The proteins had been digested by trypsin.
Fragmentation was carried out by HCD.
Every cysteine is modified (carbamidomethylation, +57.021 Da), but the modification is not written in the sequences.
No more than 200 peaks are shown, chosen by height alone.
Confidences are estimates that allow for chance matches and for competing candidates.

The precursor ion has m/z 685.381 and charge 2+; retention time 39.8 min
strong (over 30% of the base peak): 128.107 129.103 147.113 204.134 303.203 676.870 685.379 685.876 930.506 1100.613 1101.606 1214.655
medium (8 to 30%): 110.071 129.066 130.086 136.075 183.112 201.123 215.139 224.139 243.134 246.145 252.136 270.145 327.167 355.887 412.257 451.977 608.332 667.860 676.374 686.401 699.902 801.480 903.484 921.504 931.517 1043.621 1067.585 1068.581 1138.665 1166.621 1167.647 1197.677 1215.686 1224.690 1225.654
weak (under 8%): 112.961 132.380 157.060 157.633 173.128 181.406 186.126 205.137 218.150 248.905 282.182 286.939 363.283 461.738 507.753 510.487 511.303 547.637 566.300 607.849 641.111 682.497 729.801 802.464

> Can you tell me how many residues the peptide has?
Peptide length = 12 residues.

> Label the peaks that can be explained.
147.113	y1+ +K
204.134	y2+ +G
303.203	y3+ +V
930.506	y8+
1100.613	y10+ +GL
1214.655	y11+ +N
270.145	b2+ +(+42.01)-LN
327.167	b3+ +G
1166.621	b10+
129.103	y1-H2O+
130.086	y1-NH3+
186.126	y2-H2O+
252.136	b2-H2O+
128.107	a1+
676.374	precursor-H2O++
676.870	precursor-NH3++
685.379	precursor++
215.139	LE-CO internal
243.134	LE internal
205.137	y2+ isotope
685.876	precursor++ isotope
931.517	y8+ isotope
1101.606	y10+ isotope

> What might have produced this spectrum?
#1 (+42.01)-LNGLENRVEVGK	high, 90%

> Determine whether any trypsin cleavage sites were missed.
Uncut after R7; total 1.

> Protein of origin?
Filamin-B (FLNB, O75369), residues 949 to 960.

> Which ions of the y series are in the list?
y1, y2, y3, y8, y10 and y11.